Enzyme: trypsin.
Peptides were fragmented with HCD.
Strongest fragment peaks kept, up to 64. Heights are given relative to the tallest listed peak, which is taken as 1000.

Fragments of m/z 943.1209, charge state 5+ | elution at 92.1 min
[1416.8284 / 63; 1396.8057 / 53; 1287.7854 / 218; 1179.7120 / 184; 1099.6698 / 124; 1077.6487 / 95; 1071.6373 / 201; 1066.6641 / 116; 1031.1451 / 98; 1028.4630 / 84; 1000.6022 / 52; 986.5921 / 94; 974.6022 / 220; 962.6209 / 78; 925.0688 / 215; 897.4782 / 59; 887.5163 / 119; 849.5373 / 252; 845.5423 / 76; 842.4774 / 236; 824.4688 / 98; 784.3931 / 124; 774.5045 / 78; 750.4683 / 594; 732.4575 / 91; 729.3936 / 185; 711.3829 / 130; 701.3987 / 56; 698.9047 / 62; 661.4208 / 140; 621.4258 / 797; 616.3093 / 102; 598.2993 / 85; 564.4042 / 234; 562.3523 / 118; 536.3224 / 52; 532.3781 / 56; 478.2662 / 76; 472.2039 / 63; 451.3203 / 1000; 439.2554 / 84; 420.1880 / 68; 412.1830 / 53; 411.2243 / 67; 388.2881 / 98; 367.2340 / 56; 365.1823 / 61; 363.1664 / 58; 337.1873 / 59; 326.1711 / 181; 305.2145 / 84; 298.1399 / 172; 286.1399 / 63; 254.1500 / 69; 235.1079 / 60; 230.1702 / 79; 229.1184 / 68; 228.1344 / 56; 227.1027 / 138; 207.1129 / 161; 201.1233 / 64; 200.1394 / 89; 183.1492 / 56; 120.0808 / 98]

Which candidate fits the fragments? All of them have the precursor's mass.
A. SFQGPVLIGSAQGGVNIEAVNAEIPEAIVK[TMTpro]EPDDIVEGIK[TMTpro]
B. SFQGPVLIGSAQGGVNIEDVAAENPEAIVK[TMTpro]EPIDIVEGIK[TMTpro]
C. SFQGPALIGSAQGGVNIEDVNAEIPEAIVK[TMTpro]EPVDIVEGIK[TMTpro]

B, that is, SFQGPVLIGSAQGGVNIEDVAAENPEAIVK[TMTpro]EPIDIVEGIK[TMTpro]. Ion types: b and y; matched: 13 for A, 20 for B and 10 for C.

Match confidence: confident, 99%
Fragment ions: 451.3203 = y1 +K[TMTpro], 564.4042 = y2 +I, 621.4258 = y3 +G, 750.4683 = y4 +E, 849.5373 = y5 +V, 962.6209 = y6 +I, 1077.6487 = y7 +D, 1287.7854 = y9 +PI, 1416.8284 = y10 +E, 925.0688 = y11(2+) +K[TMTpro], 974.6022 = y12(2+) +V, 1031.1451 = y13(2+) +I, 1066.6641 = y14(2+) +A, 1179.7120 = y16(2+) +PE, 235.1079 = b2 +SF, 363.1664 = b3 +Q, 420.1880 = b4 +G, 616.3093 = b6 +PV, 729.3936 = b7 +L, 842.4774 = b8 +I, 732.4575 = y4-H2O, 598.2993 = b6-H2O, 711.3829 = b7-H2O, 824.4688 = b8-H2O, 207.1129 = a2, 701.3987 = a7, 200.1394 = internal NI-CO, 201.1233 = internal ID-CO, 227.1027 = internal PE, 228.1344 = internal NI, 229.1184 = internal ID, 254.1500 = internal GPV, 286.1399 = internal DVA, 298.1399 = internal PEA, 326.1711 = internal PID, 367.2340 = internal GPVL, 411.2243 = internal PEAI, 412.1830 = internal AENP, 439.2554 = internal PIDI, 472.2039 = internal NIED, 532.3781 = internal VK[TMTpro], 562.3523 = internal K[TMTpro]E, 661.4208 = internal VK[TMTpro]E, 774.5045 = internal IVK[TMTpro]E, 120.0808 = Imm-F, 305.2145 = cleaved tag